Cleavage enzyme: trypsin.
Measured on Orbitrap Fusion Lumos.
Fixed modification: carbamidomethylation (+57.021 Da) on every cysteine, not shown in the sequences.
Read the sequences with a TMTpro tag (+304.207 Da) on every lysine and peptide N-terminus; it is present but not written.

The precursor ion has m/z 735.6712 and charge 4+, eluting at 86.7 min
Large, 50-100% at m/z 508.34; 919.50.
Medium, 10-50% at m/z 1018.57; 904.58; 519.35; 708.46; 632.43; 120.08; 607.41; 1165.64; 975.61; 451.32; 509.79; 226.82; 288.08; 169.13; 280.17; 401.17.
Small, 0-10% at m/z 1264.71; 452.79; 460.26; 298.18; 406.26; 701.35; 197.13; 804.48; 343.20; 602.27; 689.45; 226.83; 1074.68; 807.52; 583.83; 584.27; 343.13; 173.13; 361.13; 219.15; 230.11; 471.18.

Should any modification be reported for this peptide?
No, none to report.

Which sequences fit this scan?
TIIGDDVFVGSDTQLVAPVTVGK
Est. probability: 99%

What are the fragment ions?
120.08 imm(F), 169.13 internal PV-CO, 197.13 internal PV, 230.11 internal TQ, 280.17 internal PVT-H2O, 288.08 internal GDD, 298.18 internal PVT, 343.20 internal TQL, 361.13 internal GSDT, 401.17 internal IGDD, 406.26 b1, 451.32 y1, 452.79 y6²⁺, 508.34 y2, 519.35 b2, 607.41 y3, 632.43 b3, 689.45 b4, 708.46 y4, 804.48 b5, 807.52 y5, 904.58 y6, 919.50 b6, 975.61 y7, 1018.57 b7, 1074.68 y8, 1165.64 b8, 1264.71 b9

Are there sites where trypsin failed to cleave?
No missed sites.

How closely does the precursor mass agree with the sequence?
Calc. m/z 735.6701, error +1.5 ppm.